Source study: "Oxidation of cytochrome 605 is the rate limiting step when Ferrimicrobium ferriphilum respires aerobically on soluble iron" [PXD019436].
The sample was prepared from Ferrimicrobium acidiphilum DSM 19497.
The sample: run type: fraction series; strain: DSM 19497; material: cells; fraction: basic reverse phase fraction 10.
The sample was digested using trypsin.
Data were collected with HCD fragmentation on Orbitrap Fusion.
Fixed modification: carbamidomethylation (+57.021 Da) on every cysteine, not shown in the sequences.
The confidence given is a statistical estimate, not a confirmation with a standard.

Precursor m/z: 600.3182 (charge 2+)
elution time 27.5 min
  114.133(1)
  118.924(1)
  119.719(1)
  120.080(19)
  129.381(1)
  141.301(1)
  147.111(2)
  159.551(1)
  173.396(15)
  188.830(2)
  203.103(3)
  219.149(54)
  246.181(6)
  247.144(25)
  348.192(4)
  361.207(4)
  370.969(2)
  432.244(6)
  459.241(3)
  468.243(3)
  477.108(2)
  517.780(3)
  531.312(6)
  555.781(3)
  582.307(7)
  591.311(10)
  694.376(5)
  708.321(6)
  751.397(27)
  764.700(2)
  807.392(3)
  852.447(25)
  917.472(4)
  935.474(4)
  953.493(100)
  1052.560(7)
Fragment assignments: 120.080 (immonium F), 147.111 (y1), 203.103 (internal-TT), 219.149 (a2), 246.181 (y2), 247.144 (b2), 348.192 (b3), 361.207 (y3), 432.244 (y4), 468.243 (y9-H2O²⁺), 517.780 (y10-H2O²⁺), 531.312 (y5), 591.311 (parent-H2O²⁺), 694.376 (y6), 751.397 (y7), 852.447 (y8), 935.474 (y9-H2O), 953.493 (y9), 1052.560 (y10)
Top hit: FVTTGYVADVK
Certainty: confident, 99%
Modified residues: none
Elemental formula: C56H86N12O17
Precursor mass error: -1.3 ppm
Matched intensity: 85%
Protein's organism: Ferrimicrobium acidiphilum
Observed mass: 1198.622 Da
Residues the ladder does not order: none